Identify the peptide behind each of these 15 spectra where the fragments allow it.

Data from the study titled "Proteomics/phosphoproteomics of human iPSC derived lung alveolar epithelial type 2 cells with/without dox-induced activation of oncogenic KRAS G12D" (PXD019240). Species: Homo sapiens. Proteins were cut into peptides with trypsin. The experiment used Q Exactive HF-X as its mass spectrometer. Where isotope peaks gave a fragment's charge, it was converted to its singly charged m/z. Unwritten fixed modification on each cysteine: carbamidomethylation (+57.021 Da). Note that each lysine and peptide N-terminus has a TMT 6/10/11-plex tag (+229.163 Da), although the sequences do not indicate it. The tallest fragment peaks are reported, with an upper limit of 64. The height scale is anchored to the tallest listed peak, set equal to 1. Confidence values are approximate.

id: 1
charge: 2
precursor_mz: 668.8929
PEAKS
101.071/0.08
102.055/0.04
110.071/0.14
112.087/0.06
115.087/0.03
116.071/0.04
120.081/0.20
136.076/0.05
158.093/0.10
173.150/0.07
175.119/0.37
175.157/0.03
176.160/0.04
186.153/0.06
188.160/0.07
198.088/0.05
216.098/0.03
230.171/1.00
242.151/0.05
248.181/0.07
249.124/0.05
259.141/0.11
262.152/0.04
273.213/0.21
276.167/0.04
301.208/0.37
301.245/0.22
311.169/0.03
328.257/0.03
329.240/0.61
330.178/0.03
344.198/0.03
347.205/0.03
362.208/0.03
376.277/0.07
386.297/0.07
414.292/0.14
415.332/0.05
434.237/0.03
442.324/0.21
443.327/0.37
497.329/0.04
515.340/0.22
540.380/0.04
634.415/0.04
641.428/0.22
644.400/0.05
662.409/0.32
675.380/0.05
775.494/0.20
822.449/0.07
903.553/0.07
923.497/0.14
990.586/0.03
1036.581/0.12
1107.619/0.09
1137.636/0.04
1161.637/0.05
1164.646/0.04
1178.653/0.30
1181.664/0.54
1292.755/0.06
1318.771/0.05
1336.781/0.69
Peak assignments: whole tag = 230.17, p = 1336.78, b1 = 301.21, y1 = 175.12, b4 = 662.41, b3 = 515.34, a1 = 273.21, b5 = 775.49, Imm-F = 120.08, b2 = 414.29, y8 = 923.50, y9 = 1036.58, y2-NH3 = 259.14, y1-NH3 = 158.09, Imm-Q = 101.07, b6 = 903.55, a2 = 386.30, y7 = 822.45, Imm-R-NH3 = 112.09, y6 = 675.38, b4-H2O = 644.40, y2 = 276.17, b3-H2O = 497.33, a4 = 634.42, y4 = 434.24, int ITF = 362.21, int ITF-H2O = 344.20, b7 = 990.59, y3 = 347.21, y3-NH3 = 330.18
Best candidate: AITFLQSATR
Conf.: confident, 99%
Calculated monoisotopic mass: 1335.7713 Da

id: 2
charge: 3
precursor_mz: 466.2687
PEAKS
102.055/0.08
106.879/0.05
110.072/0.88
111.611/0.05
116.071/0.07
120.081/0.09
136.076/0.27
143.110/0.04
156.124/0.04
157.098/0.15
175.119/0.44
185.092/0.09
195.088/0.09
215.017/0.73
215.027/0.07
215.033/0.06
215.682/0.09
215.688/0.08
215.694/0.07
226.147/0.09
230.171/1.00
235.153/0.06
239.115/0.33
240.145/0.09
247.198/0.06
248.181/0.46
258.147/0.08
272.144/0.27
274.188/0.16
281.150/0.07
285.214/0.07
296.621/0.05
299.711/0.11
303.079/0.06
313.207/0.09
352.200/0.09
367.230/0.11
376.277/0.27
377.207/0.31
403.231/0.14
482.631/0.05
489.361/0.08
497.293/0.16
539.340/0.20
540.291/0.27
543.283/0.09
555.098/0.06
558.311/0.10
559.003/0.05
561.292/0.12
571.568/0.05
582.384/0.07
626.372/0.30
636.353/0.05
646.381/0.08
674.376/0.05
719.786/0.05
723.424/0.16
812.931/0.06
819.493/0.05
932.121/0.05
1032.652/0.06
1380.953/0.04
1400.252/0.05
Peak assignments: whole tag = 230.17, b1 = 377.21, y3 = 626.37, Imm-Y = 136.08, y1 = 376.28, y2 = 539.34, y4 = 723.42, b3-CH4SO = 497.29, b3 = 561.29, b3-H2O = 543.28, a4 = 646.38, b4 = 674.38
Best candidate: M[Oxidation]PSLPSYK
Conf.: confident, 99%
Calculated monoisotopic mass: 1395.7838 Da

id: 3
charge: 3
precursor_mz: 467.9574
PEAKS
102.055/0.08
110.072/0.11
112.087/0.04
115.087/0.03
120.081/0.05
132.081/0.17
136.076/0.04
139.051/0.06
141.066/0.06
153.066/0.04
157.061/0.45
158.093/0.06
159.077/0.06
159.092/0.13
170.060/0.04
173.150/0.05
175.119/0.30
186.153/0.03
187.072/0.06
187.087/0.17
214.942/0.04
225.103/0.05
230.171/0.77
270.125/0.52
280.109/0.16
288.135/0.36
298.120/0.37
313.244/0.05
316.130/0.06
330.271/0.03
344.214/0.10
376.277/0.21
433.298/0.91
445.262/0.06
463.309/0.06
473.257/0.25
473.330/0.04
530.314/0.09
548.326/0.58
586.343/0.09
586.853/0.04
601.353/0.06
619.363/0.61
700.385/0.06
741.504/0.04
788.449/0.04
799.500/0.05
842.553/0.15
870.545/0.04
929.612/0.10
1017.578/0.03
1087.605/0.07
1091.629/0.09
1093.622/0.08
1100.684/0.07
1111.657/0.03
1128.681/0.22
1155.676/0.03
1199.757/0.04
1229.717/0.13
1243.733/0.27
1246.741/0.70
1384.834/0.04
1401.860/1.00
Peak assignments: p = 1401.86, whole tag = 230.17, y1 = 175.12, b2 = 473.26, b6 = 1128.68, y6 = 929.61, b1 = 344.21, b3 = 586.34, Imm-E = 102.06, a6 = 1100.68, y1-NH3 = 158.09, a2 = 445.26, b4 = 700.39, y5-NH3 = 799.50, Imm-R-NH3 = 112.09, b6-NH3 = 1111.66
Best candidate: NELNAKVR
Conf.: probable, 90%
Calculated monoisotopic mass: 1400.8505 Da

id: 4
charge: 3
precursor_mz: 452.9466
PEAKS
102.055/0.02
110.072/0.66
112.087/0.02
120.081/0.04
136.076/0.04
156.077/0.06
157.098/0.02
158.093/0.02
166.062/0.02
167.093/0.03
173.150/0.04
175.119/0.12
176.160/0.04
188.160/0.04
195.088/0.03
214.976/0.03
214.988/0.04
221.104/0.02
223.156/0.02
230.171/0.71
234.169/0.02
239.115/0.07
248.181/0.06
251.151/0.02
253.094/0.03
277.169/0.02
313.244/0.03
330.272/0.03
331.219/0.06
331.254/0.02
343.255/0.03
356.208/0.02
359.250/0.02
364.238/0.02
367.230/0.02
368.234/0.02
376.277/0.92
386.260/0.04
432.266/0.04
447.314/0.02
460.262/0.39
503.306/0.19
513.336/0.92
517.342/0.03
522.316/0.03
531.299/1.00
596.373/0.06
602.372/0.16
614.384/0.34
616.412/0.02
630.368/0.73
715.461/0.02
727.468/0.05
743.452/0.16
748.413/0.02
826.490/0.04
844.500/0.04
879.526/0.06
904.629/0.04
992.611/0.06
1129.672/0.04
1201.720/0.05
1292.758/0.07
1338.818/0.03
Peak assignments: b3 = 531.30, y1 = 376.28, y2 = 513.34, b4 = 630.37, whole tag = 230.17, Imm-H = 110.07, b2 = 460.26, y3 = 614.38, a3 = 503.31, b5 = 743.45, a4 = 602.37, int TH = 239.12, b1 = 331.22, y3-H2O = 596.37, y4 = 727.47, b6-H2O = 826.49, b6 = 844.50, a2 = 432.27, Imm-E = 102.06, y1-NH3 = 359.25, a5 = 715.46, int TH-H2O = 221.10, y4++ = 364.24
Best candidate: TEAVLTHK
Conf.: confident, 99%
Calculated monoisotopic mass: 1355.8178 Da

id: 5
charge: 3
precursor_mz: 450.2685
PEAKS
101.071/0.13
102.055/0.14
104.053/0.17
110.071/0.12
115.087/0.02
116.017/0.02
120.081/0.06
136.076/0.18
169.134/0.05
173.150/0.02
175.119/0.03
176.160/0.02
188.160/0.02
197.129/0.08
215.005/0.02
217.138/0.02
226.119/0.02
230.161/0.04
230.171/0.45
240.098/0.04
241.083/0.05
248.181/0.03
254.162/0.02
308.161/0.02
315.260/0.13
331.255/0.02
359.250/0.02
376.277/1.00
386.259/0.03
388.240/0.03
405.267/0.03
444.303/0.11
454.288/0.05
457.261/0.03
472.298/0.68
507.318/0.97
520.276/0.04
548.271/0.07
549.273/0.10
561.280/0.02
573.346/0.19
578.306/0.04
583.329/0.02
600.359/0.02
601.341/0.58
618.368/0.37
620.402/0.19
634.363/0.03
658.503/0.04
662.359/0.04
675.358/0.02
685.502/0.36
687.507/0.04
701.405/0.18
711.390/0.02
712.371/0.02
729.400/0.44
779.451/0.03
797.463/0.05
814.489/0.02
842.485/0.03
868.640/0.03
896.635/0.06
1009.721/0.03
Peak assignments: y1 = 376.28, y2 = 507.32, b2 = 472.30, b3 = 601.34, whole tag = 230.17, b4 = 729.40, a3 = 573.35, y3 = 620.40, a4 = 701.41, Imm-M = 104.05, Imm-E = 102.06, Imm-Q = 101.07, a1 = 315.26, a2 = 444.30, b2-H2O = 454.29, b5 = 842.49, b3-H2O = 583.33, a5 = 814.49, y2++ = 254.16, b4-NH3 = 712.37, y1-NH3 = 359.25, b4-H2O = 711.39
Best candidate: LEEQLMK
Conf.: probable, 95%
Calculated monoisotopic mass: 1347.7838 Da

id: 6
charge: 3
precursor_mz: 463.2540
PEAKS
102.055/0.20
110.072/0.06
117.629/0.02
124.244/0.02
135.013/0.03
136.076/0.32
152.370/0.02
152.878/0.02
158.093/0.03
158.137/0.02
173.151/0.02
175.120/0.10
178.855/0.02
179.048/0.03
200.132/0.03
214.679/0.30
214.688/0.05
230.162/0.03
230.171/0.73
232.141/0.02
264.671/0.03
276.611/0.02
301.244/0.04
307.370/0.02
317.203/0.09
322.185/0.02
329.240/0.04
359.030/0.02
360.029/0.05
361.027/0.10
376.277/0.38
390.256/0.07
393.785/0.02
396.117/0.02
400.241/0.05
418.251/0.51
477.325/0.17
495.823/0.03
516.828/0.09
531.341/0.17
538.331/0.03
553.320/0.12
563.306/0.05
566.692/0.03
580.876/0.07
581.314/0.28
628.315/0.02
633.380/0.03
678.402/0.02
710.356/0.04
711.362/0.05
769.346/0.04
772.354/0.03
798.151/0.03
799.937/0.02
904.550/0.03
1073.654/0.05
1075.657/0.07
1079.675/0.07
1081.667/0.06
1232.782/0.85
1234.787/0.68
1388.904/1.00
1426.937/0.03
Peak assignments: whole tag = 230.17, b2 = 418.25, y1 = 376.28, Imm-Y = 136.08, b3 = 581.31, Imm-E = 102.06, y2 = 477.33, a3 = 553.32, b1 = 317.20, a2 = 390.26, b2-H2O = 400.24, b3-H2O = 563.31, b4 = 710.36, y2-H2O++ = 230.16, y4 = 678.40
Best candidate: STYESNTK
Conf.: confident, 99%
Calculated monoisotopic mass: 1386.7397 Da

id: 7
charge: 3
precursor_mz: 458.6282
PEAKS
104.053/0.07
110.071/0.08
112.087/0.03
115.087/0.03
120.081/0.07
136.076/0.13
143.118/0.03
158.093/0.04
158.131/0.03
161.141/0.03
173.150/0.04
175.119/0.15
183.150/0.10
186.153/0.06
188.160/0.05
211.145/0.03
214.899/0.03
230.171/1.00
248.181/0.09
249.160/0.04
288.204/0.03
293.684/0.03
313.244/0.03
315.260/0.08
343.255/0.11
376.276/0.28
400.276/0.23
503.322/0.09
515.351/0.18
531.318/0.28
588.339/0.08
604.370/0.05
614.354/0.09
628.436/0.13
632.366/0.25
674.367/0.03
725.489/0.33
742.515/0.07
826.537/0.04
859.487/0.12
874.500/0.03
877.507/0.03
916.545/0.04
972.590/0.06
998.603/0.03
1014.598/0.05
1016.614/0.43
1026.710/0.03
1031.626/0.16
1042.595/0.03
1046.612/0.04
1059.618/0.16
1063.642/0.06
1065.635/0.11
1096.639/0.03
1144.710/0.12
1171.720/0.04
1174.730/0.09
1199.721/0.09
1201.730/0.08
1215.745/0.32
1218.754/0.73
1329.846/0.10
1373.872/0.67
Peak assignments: whole tag = 230.17, p = 1373.87, y4-NH3 = 725.49, b3 = 531.32, y1 = 376.28, b4 = 632.37, b2 = 400.28, y2-NH3 = 515.35, y7 = 1031.63, y3-NH3 = 628.44, b1 = 343.26, a3 = 503.32, b4-H2O = 614.35, a1 = 315.26, y4 = 742.52, Imm-M = 104.05, a4 = 604.37, y7-NH3 = 1014.60, y5-NH3 = 826.54, Imm-R-NH3 = 112.09, b7 = 998.60
Best candidate: LGMTPIRK
Conf.: probable, 95%
Calculated monoisotopic mass: 1372.8630 Da

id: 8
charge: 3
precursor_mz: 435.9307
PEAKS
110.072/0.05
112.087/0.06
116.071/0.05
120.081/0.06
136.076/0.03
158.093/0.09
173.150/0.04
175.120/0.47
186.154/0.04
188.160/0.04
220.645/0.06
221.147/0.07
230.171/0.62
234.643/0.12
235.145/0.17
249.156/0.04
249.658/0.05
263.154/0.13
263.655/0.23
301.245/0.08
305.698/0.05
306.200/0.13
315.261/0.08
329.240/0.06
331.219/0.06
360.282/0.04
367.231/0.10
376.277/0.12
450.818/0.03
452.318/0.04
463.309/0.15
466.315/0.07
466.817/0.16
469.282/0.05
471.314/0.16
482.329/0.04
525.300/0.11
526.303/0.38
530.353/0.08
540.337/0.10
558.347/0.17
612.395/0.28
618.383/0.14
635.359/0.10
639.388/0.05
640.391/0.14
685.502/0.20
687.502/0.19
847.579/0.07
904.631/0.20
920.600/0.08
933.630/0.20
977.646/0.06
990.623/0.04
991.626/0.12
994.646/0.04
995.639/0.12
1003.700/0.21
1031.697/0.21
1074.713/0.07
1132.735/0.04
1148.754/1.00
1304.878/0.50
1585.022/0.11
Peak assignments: whole tag = 230.17, b3 = 558.35, b2 = 471.31, y2 = 463.31, y1 = 376.28, y4 = 635.36, b3-H2O = 540.34, a1 = 315.26, a3 = 530.35
Best candidate: IQSLGDSK
Conf.: probable, 90%
Calculated monoisotopic mass: 1304.7706 Da

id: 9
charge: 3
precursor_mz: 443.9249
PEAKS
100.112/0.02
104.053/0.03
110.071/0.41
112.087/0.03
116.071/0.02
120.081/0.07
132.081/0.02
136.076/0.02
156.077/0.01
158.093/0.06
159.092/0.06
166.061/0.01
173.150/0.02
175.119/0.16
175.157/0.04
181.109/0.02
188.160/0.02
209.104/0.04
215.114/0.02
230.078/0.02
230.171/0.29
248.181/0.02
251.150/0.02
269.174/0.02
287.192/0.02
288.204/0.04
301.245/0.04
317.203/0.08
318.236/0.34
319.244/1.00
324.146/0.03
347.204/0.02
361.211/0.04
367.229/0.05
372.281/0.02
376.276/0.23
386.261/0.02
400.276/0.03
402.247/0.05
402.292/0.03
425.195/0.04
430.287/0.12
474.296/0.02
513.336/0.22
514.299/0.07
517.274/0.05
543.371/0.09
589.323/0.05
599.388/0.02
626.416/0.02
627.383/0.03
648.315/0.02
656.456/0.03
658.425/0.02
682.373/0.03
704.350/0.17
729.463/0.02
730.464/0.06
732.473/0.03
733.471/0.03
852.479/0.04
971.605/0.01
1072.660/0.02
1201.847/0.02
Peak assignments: Imm-H = 110.07, whole tag = 230.17, y1 = 376.28, y2 = 513.34, b4 = 704.35, b3 = 589.32, b1 = 361.21, Imm-M = 104.05, b2 = 474.30, y3 = 626.42
Best candidate: MLDDLHK
Conf.: confident, 99%
Calculated monoisotopic mass: 1328.7528 Da

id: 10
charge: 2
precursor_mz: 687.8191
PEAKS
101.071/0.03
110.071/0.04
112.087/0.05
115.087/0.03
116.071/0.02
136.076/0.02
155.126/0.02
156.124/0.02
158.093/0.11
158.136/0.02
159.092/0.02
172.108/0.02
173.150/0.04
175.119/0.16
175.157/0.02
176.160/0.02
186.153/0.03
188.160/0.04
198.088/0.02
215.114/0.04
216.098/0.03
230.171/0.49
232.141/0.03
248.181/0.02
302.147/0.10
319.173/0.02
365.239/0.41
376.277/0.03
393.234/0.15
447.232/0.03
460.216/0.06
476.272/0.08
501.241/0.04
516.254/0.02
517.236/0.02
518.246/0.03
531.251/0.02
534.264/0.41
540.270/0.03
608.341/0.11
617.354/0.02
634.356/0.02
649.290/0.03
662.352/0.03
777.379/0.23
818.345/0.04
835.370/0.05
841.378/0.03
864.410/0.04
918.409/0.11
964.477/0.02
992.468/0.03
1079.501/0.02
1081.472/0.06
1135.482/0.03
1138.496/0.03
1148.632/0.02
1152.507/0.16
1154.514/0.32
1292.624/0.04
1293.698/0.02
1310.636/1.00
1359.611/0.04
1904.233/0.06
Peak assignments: whole tag = 230.17, y5 = 534.26, a1 = 365.24, b4-CH4SO = 777.38, y1 = 175.12, b1 = 393.23, y1-NH3 = 158.09, y8-CH4SO = 918.41, y3-NH3 = 302.15, b2-CH4SO = 476.27, Imm-R-NH3 = 112.09, y7 = 835.37, b5-CH4SO = 864.41, y7-NH3 = 818.35, y2-NH3 = 215.11, y2 = 232.14, Imm-Q = 101.07, b2 = 540.27, b6-CH4SO = 992.47, b3-CH4SO = 662.35, y6 = 649.29, y4 = 447.23, b4 = 841.38, y3 = 319.17, y5-NH3 = 517.24, b7-CH4SO = 1079.50, Imm-W = 159.09, Imm-Y = 136.08, y5-H2O = 516.25
Best candidate: YM[Oxidation]WDSQSGR
Conf.: confident, 99%
Calculated monoisotopic mass: 1373.6237 Da

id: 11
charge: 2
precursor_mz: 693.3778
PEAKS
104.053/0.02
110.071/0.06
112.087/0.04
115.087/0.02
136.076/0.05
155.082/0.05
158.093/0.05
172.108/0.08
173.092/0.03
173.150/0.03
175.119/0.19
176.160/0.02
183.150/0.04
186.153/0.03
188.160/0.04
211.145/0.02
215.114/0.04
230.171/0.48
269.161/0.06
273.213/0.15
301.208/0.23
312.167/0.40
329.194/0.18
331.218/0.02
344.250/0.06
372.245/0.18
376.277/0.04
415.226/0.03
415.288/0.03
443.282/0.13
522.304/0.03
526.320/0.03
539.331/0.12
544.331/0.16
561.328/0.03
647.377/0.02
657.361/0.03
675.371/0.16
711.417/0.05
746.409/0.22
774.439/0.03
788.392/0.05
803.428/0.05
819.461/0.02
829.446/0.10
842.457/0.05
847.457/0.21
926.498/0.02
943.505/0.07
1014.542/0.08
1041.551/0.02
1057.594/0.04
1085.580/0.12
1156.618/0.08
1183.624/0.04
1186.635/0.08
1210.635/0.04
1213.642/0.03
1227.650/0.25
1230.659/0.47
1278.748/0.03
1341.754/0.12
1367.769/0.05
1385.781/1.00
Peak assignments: whole tag = 230.17, y1 = 376.28, Imm-M = 104.05, b1 = 331.22
Best candidate: TTSSSMWK
Conf.: possible, 45%
Close rivals: anything else, possible, 55%

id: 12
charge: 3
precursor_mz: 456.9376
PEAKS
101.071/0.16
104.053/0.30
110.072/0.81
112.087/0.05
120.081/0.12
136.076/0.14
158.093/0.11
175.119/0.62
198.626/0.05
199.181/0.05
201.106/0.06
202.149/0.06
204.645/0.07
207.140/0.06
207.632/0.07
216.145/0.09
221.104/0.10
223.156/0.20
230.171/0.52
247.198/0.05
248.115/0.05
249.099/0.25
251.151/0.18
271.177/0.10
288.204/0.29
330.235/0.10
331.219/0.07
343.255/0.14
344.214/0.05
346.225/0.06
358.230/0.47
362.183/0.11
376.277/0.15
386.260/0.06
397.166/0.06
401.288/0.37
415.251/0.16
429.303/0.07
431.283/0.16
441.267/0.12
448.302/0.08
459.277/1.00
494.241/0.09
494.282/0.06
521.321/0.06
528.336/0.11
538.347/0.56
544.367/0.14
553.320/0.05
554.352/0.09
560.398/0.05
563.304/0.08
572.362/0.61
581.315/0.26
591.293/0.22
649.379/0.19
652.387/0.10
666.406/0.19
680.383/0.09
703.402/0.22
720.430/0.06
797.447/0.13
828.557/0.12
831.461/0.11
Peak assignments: b2 = 459.28, Imm-H = 110.07, y1 = 175.12, b3 = 572.36, y4 = 538.35, whole tag = 230.17, b1 = 358.23, y3 = 401.29, Imm-M = 104.05, y2 = 288.20, b4 = 703.40, int HI-CO = 223.16, y5 = 666.41, y5-NH3 = 649.38, int HI = 251.15, Imm-Q = 101.07, a2 = 431.28, a3 = 544.37, y6 = 797.45, b2-H2O = 441.27, b5 = 831.46, y1-NH3 = 158.09, a1 = 330.24, y2-NH3 = 271.18, b3-H2O = 554.35, int MQH = 397.17, y4-NH3 = 521.32, Imm-R-NH3 = 112.09
Best candidate: QTLMQHILR
Conf.: confident, 99%
Calculated monoisotopic mass: 1367.7910 Da

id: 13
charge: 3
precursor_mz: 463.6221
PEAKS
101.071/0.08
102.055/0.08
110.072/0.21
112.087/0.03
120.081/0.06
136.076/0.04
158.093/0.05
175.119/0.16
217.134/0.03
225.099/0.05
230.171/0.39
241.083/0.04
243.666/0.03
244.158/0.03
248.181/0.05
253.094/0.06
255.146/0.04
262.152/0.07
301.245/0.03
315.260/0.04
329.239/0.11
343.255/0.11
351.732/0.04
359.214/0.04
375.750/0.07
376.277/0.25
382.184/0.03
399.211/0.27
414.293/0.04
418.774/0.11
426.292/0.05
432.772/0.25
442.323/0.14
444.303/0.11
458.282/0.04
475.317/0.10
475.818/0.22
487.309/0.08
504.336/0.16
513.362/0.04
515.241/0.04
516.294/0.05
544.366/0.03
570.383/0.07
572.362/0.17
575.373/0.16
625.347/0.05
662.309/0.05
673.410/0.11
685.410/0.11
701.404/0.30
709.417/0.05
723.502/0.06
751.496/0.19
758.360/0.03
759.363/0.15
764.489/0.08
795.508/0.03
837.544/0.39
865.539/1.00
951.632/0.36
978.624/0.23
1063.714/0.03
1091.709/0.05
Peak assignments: whole tag = 230.17, b4 = 701.40, y1 = 376.28, b3 = 572.36, y2 = 504.34, y3 = 575.37, b2 = 444.30, b1 = 343.26, a4 = 673.41, y2-NH3 = 487.31, Imm-Q = 101.07, Imm-E = 102.06, b2-H2O = 426.29, a1 = 315.26, y2-NH3++ = 244.16, a3 = 544.37
Best candidate: LTQELAQK
Conf.: confident, 99%
Calculated monoisotopic mass: 1387.8441 Da

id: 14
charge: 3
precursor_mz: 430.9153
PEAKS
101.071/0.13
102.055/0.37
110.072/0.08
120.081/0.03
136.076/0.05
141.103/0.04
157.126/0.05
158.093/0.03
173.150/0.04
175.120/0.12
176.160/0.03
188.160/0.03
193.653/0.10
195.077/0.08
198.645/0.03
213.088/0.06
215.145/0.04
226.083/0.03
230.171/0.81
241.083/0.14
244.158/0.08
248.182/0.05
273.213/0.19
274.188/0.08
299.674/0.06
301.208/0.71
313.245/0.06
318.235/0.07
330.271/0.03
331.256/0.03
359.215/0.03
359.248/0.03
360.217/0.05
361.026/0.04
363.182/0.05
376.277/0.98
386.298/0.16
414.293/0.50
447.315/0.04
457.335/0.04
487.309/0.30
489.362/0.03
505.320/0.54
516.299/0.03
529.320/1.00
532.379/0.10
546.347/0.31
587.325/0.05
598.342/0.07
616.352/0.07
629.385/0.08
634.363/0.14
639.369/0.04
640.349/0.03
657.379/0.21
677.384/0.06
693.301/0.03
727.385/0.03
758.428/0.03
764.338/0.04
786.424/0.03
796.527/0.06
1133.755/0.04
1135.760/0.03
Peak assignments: b3 = 529.32, y1 = 376.28, whole tag = 230.17, b1 = 301.21, y2 = 505.32, b2 = 414.29, Imm-E = 102.06, y2-H2O = 487.31, b4 = 657.38, a1 = 273.21, a2 = 386.30, y3 = 634.36, Imm-Q = 101.07, a4 = 629.39, y2-H2O++ = 244.16, y3-H2O = 616.35, b4-H2O = 639.37, a5 = 758.43, b4-NH3 = 640.35, y1-NH3 = 359.25, b5 = 786.42
Best candidate: AIDQEEK
Conf.: confident, 99%
Calculated monoisotopic mass: 1289.7233 Da

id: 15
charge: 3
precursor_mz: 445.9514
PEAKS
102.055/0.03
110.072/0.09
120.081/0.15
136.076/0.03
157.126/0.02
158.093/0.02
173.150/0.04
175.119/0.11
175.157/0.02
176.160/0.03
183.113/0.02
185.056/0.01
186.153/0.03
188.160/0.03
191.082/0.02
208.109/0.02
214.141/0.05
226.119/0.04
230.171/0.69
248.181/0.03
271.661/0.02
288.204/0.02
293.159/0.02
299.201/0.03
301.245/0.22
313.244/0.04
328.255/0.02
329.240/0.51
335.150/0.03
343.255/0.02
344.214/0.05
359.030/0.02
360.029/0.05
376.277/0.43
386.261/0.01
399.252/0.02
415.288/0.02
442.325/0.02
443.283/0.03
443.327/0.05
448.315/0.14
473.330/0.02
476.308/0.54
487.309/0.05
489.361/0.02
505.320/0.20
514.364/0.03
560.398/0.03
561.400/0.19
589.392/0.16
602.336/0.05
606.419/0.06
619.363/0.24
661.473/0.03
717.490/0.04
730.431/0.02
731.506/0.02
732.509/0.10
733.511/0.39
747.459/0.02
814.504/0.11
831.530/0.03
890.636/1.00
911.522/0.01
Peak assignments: whole tag = 230.17, b1 = 329.24, y1 = 376.28, a1 = 301.25, a3 = 561.40, b3 = 589.39, Imm-F = 120.08, b5 = 747.46, y6-NH3 = 730.43, b2 = 442.33, y2-H2O = 415.29
Best candidate: VIFTGGVGK
Conf.: probable, 90%
Close rivals: VLEFLEK, unlikely, 5%
Calculated monoisotopic mass: 1334.8328 Da